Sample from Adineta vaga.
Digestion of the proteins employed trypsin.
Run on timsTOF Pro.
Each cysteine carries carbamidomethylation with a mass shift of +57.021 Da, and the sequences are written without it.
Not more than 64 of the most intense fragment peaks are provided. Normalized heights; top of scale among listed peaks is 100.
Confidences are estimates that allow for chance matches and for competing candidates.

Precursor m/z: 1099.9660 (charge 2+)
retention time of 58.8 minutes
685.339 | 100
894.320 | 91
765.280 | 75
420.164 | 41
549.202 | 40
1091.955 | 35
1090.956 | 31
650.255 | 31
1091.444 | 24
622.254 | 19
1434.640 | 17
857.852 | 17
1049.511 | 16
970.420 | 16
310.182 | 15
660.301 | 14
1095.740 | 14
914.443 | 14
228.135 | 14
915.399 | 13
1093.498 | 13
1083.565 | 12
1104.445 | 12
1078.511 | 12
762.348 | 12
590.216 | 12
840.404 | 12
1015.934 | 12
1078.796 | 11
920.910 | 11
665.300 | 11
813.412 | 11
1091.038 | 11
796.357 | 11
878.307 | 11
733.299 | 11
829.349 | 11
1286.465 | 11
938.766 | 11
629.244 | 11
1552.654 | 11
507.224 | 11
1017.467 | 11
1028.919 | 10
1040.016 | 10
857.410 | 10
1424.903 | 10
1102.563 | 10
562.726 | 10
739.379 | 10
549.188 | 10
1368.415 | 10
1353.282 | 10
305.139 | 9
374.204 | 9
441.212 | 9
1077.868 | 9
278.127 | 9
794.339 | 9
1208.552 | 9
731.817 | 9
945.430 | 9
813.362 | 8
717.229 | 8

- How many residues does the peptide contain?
  Peptide length = 18 residues.

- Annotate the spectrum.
  441.212 is y3 +MYK; 685.339 is y5 +PF; 914.443 is y7 +TQ; 1208.552 is y9 +M[Oxidation]F; 1434.640 is y11 +EP; 1015.934 is y16++; 420.164 is b4; 549.202 is b5 +E; 650.255 is b6 +T; 765.280 is b7 +D; 894.320 is b8 +E; 796.357 is y6-NH3; 278.127 is a3; 622.254 is a6; 1090.956 is precursor-H2O++; 1091.444 is precursor-NH3++

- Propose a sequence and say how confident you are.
  [Gln->pyro-Glu]-QGHNETDEPM[Oxidation]FTQPFMYK (prob. 0.99)

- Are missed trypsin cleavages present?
  Count: 0.

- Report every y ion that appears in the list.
  y3, y5, y7, y9, y11 and y16.

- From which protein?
  2-oxoglutarate dehydrogenase, mitochondrial (OXD698_LOCUS12167, A0A818UMX5, Adineta steineri), residues 519 to 536; it is shared, with other genes numbering 7.